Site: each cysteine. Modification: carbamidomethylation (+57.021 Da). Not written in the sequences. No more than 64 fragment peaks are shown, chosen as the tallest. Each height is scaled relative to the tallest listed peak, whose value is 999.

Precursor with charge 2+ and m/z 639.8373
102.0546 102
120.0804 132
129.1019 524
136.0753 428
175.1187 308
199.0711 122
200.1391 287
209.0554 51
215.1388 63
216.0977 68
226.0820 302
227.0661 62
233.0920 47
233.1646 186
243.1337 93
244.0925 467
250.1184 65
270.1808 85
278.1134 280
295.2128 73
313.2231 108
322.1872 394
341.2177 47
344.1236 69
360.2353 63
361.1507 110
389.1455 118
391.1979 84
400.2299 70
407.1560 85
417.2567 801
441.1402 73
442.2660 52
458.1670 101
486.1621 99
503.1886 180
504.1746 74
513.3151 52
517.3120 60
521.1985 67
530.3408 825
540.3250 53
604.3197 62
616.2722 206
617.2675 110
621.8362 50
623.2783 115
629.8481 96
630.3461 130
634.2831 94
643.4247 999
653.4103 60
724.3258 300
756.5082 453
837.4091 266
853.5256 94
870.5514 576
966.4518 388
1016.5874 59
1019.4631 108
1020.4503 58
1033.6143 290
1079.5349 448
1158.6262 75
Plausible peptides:
  AKIEITGEDFR [99%]
Modified residues: none; Chemical formula: C56H91N15O19; Precursor error: -1.2 ppm; Backbone bonds with an ion: 8 of 10; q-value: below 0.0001; Source protein: DNA gyrase subunit B (gyrB, A0A1P8JI35); Order not shown by the fragments: G7-D9
What each peak is:
1079.5349	y9
322.1872	y2
966.4518	y8
175.1187	y1
724.3258	y6
200.1391	b2
837.4091	y7
120.0804	Imm-F
623.2783	y5
313.2231	b3
102.0546	Imm-E
295.2128	b3-H2O
604.3197	y10 2+
442.2660	b4

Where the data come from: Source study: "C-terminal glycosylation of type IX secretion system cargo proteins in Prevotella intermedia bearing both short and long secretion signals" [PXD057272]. Sample: Prevotella intermedia ATCC 25611 = DSM 20706. Experimental condition: strain: ATCC 25611; medium: brain-heart infusion and tryptic soy broth with hemin, vitamin K and cysteine; time: 24 h growth. Proteolysis: trypsin. Run on Orbitrap Fusion Lumos.